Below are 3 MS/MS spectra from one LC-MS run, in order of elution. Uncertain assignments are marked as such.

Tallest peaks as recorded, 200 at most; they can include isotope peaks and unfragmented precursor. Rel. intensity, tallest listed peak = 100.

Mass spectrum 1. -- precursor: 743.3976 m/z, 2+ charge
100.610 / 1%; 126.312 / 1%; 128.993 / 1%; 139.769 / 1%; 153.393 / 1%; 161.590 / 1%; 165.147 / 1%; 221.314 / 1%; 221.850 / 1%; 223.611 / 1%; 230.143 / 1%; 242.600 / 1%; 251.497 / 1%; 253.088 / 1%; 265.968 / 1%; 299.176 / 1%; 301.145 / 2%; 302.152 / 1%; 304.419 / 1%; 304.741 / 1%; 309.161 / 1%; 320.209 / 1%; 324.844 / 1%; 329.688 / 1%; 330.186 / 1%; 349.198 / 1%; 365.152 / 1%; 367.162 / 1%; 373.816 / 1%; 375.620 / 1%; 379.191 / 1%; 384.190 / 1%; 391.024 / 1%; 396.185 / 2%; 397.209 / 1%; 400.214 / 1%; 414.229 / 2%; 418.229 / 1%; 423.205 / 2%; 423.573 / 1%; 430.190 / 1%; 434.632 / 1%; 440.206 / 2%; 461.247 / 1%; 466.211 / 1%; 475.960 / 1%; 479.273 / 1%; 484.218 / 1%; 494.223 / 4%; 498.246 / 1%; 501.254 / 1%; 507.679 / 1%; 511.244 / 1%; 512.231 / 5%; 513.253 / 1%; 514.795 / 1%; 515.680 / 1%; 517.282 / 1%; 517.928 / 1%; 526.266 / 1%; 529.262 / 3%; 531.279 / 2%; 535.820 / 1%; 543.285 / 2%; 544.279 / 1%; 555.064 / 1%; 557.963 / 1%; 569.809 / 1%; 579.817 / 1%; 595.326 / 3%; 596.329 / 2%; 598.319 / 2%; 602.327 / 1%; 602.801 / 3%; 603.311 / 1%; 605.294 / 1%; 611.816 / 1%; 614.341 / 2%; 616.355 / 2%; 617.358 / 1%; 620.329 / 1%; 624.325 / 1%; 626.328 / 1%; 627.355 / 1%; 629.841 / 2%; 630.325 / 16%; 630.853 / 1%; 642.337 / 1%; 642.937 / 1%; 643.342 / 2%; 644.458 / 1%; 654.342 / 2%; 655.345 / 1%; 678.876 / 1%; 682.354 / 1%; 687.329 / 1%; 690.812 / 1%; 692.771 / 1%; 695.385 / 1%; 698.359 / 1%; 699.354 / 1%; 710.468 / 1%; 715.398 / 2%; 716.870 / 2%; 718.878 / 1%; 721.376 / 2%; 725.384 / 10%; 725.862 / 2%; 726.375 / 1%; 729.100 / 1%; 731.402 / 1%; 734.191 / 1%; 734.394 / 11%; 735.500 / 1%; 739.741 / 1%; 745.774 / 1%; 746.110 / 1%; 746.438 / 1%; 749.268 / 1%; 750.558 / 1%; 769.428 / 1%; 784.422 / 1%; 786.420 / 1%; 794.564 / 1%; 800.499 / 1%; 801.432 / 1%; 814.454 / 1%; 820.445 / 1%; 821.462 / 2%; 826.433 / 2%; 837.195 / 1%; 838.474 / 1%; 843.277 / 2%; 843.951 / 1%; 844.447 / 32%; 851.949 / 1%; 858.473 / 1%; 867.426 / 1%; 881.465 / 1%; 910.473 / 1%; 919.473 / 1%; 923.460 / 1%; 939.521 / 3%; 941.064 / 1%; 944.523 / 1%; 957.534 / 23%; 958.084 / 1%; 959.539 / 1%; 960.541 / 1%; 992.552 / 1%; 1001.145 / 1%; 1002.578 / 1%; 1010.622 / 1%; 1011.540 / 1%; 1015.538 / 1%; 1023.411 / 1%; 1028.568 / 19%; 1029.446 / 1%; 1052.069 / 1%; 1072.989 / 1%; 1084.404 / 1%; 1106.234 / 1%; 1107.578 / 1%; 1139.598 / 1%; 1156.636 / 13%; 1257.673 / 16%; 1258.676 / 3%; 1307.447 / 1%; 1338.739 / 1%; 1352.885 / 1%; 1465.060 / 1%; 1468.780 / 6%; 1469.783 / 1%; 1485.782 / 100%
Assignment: EVTQALTLSSAHTK (confidence 99%)
Formula: C63H108N18O23; Theoretical neutral mass: 1484.7835 Da; Explained intensity: 69%; Organism: Periconia digitata
Ion assignments: b4-H2O at 440.206, y9^2+ at 479.273, b5-H2O at 511.244, b5-NH3 at 512.231, y10^2+ at 514.795, y5-NH3 at 526.266, b5 at 529.262, y5 at 543.285, y11-H2O^2+ at 569.809, y12-H2O^2+ at 620.329, b6-H2O at 624.325, y6 at 630.325, b6 at 642.337, y13^2+ at 678.876, b7-H2O at 725.384, b7-NH3 at 726.375, p-H2O^2+ at 734.394, y8-H2O at 826.433, b8-H2O at 838.474, y8 at 844.447, y9-H2O at 939.521, y9 at 957.534, y10-NH3 at 1011.540, y10 at 1028.568, y11-NH3 at 1139.598, y11 at 1156.636, y12 at 1257.673, y12 M+1 at 1258.676, y13-H2O at 1338.739, p at 1485.782

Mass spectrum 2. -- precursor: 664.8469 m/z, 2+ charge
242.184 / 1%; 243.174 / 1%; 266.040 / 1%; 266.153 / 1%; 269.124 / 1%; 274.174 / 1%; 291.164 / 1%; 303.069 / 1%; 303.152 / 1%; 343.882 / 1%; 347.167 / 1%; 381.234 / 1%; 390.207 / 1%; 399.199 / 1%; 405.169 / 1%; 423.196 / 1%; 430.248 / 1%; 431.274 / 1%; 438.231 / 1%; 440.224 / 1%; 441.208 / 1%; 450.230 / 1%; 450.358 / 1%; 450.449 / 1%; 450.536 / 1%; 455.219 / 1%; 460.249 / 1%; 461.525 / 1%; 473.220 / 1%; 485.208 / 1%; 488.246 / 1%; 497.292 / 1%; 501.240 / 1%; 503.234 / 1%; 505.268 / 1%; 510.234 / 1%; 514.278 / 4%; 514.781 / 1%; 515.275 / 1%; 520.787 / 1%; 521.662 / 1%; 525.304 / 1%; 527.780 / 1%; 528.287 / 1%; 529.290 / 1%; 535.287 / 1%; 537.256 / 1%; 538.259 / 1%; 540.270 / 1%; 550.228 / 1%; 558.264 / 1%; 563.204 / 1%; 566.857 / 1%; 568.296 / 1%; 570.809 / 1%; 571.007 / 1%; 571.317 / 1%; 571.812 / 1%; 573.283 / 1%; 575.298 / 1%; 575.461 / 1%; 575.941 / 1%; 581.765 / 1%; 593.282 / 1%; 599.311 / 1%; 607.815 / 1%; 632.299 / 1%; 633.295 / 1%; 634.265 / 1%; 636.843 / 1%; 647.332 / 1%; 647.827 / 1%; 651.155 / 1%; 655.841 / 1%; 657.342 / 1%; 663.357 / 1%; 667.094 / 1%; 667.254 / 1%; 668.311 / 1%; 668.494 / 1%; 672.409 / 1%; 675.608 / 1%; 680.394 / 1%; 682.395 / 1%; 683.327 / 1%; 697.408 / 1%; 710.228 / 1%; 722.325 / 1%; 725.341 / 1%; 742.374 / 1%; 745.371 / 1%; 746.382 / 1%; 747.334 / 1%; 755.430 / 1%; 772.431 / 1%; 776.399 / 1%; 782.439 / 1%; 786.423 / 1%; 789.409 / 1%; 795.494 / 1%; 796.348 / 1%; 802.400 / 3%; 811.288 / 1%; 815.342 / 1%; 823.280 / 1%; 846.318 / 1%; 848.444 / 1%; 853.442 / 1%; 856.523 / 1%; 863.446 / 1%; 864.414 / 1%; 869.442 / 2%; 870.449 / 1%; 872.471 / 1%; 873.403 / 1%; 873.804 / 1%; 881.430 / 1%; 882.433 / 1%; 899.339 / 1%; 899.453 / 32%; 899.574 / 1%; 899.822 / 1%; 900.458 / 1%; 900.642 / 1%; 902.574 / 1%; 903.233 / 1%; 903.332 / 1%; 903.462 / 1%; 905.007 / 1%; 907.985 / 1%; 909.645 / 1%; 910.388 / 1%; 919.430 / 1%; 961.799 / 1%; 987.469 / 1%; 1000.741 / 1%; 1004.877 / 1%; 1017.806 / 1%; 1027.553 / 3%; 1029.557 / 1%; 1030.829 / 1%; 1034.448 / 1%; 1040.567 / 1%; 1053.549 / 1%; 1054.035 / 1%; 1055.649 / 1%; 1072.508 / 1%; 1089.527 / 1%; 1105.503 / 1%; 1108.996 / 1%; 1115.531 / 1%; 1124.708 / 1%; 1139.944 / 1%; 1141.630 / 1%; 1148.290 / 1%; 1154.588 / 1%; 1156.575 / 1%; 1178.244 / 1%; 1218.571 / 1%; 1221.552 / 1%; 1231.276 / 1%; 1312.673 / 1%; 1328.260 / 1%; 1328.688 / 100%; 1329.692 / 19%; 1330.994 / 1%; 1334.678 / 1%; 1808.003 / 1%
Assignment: GMIKPGLGDIGDR (confidence 90%)
Formula: C56H97N17O18S; Theoretical neutral mass: 1327.6918 Da; Explained intensity: 84%; Organism: Periconia digitata
Ion assignments: y3 at 347.167, b4 at 430.248, y9^2+ at 450.230, y4 at 460.249, y10-H2O^2+ at 505.268, y10^2+ at 514.278, y10^2+ M+1 at 514.781, y6 at 632.299, p-H2O^2+ at 655.841, b7 at 697.408, y8 at 802.400, b9 at 869.442, b9 M+1 at 870.449, y9 at 899.453, y9 M+1 at 900.458, y10 at 1027.553, b12 at 1154.588, p at 1328.688, p M+1 at 1329.692

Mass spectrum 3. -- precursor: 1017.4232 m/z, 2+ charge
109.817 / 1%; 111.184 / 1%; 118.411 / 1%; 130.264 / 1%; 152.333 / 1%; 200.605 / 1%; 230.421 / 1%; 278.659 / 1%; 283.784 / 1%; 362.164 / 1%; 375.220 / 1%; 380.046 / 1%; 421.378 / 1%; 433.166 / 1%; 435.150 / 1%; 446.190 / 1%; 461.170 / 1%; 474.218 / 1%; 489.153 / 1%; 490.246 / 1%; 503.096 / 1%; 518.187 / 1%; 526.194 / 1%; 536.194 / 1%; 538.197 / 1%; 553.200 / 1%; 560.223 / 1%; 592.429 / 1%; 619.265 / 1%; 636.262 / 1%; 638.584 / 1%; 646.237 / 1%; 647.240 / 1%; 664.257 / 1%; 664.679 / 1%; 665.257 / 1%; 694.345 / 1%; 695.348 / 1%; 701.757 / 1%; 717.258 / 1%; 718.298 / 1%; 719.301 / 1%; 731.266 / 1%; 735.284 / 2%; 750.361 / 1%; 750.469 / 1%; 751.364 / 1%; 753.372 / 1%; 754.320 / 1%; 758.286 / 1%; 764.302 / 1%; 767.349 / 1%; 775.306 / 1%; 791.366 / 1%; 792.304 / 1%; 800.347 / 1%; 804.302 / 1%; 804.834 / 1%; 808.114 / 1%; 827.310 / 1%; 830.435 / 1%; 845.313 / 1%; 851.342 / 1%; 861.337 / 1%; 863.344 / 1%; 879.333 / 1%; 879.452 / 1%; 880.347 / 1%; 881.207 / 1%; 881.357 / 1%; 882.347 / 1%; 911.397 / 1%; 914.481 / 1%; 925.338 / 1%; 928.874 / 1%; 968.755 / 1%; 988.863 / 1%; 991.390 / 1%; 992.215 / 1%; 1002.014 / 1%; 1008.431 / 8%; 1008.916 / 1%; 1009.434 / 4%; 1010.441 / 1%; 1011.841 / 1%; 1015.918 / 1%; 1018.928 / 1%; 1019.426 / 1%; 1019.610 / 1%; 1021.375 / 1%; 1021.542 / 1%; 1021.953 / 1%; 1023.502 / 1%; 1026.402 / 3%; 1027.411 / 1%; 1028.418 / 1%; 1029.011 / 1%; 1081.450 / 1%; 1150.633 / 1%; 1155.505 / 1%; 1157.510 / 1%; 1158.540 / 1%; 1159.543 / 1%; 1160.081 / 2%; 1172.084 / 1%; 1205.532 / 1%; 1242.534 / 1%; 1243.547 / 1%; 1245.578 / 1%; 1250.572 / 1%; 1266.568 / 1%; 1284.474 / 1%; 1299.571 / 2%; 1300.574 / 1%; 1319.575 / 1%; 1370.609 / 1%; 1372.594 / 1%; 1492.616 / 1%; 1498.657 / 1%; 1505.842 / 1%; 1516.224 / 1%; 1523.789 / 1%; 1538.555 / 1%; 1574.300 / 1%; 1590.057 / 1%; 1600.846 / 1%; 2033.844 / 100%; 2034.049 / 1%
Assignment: GFDDTQAGSFPC(+57.02)GGFDEVK (confidence 60%)
Ion assignments: y3 at 375.220, b4 at 435.150, y4 at 490.246, b5-H2O at 518.187, b5 at 536.194, b6-H2O at 646.237, b6-H2O M+1 at 647.240, b7 at 735.284, b8 at 792.304, y15^2+ at 800.347, a9 at 851.342, b9 at 879.333, y9 at 1008.431, y9 M+1 at 1009.434, y9 M+2 at 1010.441, b10 at 1026.402, b10 M+1 at 1027.411, y10 at 1155.505, y11 at 1242.534, y11 M+1 at 1243.547, y14 at 1498.657

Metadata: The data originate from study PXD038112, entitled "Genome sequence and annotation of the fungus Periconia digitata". Sample: Periconia digitata. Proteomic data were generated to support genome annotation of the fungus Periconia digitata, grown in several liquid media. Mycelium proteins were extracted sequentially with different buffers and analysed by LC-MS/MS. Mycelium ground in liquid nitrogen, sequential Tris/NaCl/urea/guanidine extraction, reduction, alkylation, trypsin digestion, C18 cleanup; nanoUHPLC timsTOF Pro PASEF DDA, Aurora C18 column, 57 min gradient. Sample details: strain: Y3 (CNCM I-4278); material: mycelium. The digest was prepared with trypsin. Instrument = timsTOF Pro.